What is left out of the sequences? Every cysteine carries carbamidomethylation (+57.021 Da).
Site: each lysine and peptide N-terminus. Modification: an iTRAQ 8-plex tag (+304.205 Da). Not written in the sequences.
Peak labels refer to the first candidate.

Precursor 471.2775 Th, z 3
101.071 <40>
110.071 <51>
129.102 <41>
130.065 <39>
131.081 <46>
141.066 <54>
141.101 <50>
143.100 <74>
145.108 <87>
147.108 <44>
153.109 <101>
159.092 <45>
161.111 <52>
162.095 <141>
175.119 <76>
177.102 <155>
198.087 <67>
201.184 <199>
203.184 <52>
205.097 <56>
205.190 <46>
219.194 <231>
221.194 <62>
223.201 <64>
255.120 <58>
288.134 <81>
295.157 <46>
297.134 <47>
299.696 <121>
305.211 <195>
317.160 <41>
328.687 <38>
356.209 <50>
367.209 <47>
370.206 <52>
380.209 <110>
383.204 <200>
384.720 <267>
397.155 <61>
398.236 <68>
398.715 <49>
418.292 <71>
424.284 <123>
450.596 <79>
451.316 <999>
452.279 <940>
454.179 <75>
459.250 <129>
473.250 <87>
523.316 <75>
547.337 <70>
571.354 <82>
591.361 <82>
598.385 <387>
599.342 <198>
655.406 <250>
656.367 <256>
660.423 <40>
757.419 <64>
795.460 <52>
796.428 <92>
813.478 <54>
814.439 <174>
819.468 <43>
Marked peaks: internal FG-CO 177.102, internal FG 205.097, y2++ 299.696, tag ion 305.211, y5-H2O++ 398.236, a1 424.284, y1 451.316, b1 452.279, a2 571.354, y2 598.385, b2 599.342, y3 655.406, b3 656.367, b4 757.419, y5-H2O 795.460, b5-H2O 796.428, y5 813.478, b5 814.439
Best match: FFGTGFK (99%)
PTMs: only the fixed ones | Elemental formula: C55[13C]14H102N14[15N]2O15 | Precursor mass error: -1.0 ppm | Source protein: Rubredoxin-like domain-containing protein (PHATRDRAFT_50464, B7GE71) | Species: Phaeodactylum tricornutum | Neutral mass: 1410.811 Da

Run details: Source species: Phaeodactylum tricornutum. Experimental condition: material: cells. Proteins were cut into peptides with trypsin. Spectra from LTQ Orbitrap Velos.